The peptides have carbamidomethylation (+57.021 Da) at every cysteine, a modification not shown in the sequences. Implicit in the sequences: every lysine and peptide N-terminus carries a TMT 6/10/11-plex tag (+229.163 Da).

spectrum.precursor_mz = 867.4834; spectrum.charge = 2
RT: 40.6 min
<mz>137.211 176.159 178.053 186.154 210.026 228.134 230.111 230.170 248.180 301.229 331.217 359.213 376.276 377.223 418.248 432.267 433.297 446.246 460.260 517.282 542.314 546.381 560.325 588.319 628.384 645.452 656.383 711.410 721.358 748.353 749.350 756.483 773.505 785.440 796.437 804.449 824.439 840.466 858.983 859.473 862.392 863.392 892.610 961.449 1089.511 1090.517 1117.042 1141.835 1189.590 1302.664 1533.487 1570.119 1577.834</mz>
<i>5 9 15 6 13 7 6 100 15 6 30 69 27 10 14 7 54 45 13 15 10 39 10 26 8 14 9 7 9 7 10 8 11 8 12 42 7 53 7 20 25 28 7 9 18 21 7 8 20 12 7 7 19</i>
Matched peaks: y1+ +K at 376.276, y2+ +G at 433.297, y3+ +I at 546.381, y4+ +V at 645.452, y5+ +Q at 773.505, b1+ +E at 359.213, b2+ +T at 460.260, b3+ +G at 517.282, b4+ +A at 588.319, b5+ +C at 748.353, b6+ +N at 862.392, b8+ +VQ at 1089.511, y5-NH3+ at 756.483, a1+ at 331.217, a2+ at 432.267, a4+ at 560.325, int(TGA) at 230.111, cleaved tag at 230.170, b8+ isotope at 1090.517
Plausible peptides:
- ETGACNVQVIGK (99%)
Chemical formula: C68[13C]8H130N18[15N]2O23S
Precursor mass error: -1.4 ppm
Intensity explained: 51%
Residues whose order the peaks leave open: none

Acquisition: The protein sample was treated with trypsin for digestion.